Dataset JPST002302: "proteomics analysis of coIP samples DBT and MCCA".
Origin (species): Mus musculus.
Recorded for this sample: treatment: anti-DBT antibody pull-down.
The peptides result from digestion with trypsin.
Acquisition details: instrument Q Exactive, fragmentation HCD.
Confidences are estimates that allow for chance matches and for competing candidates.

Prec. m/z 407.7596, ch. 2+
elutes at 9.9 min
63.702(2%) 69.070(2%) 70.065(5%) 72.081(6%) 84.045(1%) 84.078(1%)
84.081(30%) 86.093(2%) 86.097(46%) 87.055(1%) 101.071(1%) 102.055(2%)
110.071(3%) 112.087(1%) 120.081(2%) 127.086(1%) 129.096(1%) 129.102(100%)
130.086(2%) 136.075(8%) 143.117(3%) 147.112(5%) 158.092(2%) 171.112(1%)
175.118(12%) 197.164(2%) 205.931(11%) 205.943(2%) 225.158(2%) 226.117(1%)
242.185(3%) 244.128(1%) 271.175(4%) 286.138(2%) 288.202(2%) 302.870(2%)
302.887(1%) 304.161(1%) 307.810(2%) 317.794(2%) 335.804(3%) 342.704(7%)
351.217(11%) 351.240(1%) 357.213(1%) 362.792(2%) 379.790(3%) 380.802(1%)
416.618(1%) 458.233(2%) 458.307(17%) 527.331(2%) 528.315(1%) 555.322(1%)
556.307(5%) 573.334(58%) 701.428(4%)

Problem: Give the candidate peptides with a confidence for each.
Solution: IKN[Deamidated]GILR
Estimated confidence: 99%

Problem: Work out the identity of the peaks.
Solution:
immonium K-NH3: 84.081
immonium L/I: 86.097
immonium R-NH3: 112.087
int(GI-CO): 143.117
y1-NH3: 158.092
int(GI): 171.112
y1: 175.118
b2-NH3: 225.158
b2: 242.185
int(KN[Deamidated]): 244.128
y2-NH3: 271.175
int(N[Deamidated]GI): 286.138
y2: 288.202
y6-NH3²⁺: 342.704
y6²⁺: 351.217
b3: 357.213
y4: 458.307
y5-NH3: 556.307
y5: 573.334
y6: 701.428

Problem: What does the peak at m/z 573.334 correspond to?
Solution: m/z 573.334: y5, the last 5 residues (NGILR), charge 1+.

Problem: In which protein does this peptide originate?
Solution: Carnitine O-palmitoyltransferase 1, muscle isoform (Cpt1b, Q924X2), residues 46 to 52.

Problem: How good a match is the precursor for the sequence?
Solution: Error in ppm: -3.2 (calculated m/z 407.7609).

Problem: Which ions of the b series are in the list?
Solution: b2 and b3.